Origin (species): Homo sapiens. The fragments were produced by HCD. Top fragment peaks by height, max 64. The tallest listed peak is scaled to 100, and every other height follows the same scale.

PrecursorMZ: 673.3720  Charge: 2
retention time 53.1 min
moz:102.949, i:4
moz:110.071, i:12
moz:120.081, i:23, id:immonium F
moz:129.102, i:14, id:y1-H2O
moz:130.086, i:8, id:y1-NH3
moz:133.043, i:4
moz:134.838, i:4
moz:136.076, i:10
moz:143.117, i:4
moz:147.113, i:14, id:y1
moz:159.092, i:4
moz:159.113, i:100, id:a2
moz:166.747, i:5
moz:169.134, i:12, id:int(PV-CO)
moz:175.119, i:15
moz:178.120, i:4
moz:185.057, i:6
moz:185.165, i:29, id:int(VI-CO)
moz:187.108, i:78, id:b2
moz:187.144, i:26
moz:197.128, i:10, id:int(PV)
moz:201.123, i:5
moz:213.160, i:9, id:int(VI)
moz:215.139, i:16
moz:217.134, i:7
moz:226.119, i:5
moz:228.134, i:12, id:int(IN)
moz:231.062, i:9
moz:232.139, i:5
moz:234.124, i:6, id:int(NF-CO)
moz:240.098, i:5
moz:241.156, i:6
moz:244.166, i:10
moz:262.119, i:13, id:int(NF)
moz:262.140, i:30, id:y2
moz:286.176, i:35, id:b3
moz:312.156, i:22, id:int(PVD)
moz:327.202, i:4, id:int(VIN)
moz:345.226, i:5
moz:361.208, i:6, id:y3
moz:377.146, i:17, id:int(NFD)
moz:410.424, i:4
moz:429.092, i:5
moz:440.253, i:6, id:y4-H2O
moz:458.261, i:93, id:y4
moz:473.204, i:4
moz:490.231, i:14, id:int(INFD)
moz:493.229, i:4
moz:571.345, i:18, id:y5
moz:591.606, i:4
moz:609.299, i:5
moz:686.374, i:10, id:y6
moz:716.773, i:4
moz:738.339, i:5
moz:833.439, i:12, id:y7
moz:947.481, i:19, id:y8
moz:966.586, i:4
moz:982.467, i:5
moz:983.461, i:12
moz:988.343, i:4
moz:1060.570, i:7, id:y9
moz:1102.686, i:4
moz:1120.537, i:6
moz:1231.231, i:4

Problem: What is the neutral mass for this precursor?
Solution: From (m/z − 1.00728) × 2 we get 1344.729 Da.

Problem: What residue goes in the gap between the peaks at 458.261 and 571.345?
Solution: Gap: 113.084 | Match: leucine or isoleucine (L/I) | Residue mass: 113.084

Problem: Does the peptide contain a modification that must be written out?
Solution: No, nothing to report.

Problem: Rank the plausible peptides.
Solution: SVVINFDLPVDK
Estimated probability: 99%

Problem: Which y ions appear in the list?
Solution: y1, y2, y3, y4, y5, y6, y7, y8 and y9.